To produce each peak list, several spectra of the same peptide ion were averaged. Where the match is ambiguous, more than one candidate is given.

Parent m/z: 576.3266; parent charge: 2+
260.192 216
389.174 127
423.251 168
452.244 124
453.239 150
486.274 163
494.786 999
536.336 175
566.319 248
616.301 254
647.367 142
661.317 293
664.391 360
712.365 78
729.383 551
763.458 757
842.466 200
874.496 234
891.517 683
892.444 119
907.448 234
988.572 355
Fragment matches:
  494.79 y8^2
  763.46 y6
  891.52 y7
  729.38 b6
  664.39 y5
  988.57 y8
  616.30 b5
  566.32 int PQVQL
  874.50 y7-NH3
  260.19 y2
  536.34 y4
  423.25 y3
  486.27 y8-NH3^2
  453.24 int PQVQ
  647.37 y5-NH3
  389.17 b3
  892.44 b7
  712.37 b6-NH3
First choice: YPQVQLYLK (0.99)
Modifications: none | Elemental formula: C56H86N12O14 | Calculated mass: 1150.6386 Da | Intensity explained: 87% | Backbone bonds with an ion: 7 of 8 | Residues the ladder does not order: L8-K9

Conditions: Sample: Zea mays. Precursor fragmentation: CID.